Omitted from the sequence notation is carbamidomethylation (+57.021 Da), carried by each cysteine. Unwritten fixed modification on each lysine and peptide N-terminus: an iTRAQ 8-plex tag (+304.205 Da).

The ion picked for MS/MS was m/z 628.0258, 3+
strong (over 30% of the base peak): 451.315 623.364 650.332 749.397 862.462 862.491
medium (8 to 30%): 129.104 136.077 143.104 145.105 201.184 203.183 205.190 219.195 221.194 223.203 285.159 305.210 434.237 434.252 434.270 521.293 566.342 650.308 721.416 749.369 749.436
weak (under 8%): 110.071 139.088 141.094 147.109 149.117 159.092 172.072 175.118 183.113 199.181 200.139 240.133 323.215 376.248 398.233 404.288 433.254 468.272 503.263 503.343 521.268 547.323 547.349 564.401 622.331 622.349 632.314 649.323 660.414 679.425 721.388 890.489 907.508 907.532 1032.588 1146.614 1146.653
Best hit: ESEVLIGNLGDK
Match confidence: 99%
Mods: only the fixed ones
Chemical formula: C68[13C]14H140N20[15N]2O27
Monoisotopic mass: 1881.0669 Da
Intensity explained: 52%
Backbone bonds with an ion: 11 of 11
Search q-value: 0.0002
Organism: Felis catus
Precursor neutral mass: 1881.056 Da
Stretches of unproven order: none
Fragment assignments:
m/z 451.315: y1
m/z 566.342: y2
m/z 623.364: y3
m/z 907.508: y6
m/z 434.252: b1
m/z 521.293: b2
m/z 650.332: b3
m/z 749.397: b4
m/z 862.491: b5
m/z 1032.588: b7
m/z 1146.614: b8
m/z 890.489: y6-NH3
m/z 632.314: b3-H2O
m/z 622.331: a3
m/z 622.349: p-NH3+++
m/z 172.072: internal GN
m/z 305.210: cleaved tag

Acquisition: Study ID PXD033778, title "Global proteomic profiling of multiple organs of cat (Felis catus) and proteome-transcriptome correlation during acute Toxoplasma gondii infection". organism=Felis catus. Digestion enzyme: trypsin. The experiment used TripleTOF 5600 as its mass spectrometer.